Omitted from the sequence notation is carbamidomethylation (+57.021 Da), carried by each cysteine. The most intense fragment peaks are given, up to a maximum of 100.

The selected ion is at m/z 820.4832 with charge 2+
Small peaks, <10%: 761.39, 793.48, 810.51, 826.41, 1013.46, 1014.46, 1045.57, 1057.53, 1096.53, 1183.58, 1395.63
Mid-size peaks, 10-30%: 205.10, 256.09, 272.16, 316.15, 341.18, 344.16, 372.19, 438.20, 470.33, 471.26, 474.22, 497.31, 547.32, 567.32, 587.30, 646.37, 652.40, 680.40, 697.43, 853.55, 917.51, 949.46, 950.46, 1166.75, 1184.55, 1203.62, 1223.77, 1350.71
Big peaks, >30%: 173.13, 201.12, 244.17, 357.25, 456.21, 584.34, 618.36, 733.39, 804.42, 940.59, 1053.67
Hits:
- SLDTGILSGNIVILPK (almost certain, 99%)
Molecular formula: C74H130N18O23 | Theoretical neutral mass: 1638.9556 Da | Mass error: -2.3 ppm | Share of listed intensity explained: 49% | Backbone bonds with an ion: 10 of 15 | Precursor neutral mass: 1638.952 Da | Residues whose order the peaks leave open: S1-L2, G9-V12, P15-K16
Explained peaks:
a2: 173.13
b2: 201.12
y2: 244.17
internal TGI: 272.16
b3: 316.15
y3: 357.25
internal LSGN: 372.19
b5-H2O: 456.21
y4: 470.33
b5: 474.22
b6: 587.30
y8: 853.55
y9: 940.59
y10: 1053.67
y11: 1166.75
y12: 1223.77

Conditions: Taxonomy: Salmo salar. Sample conditions: material: blood plasma. Enzymatic digestion was performed using trypsin. Instrument for these spectra: Q Exactive.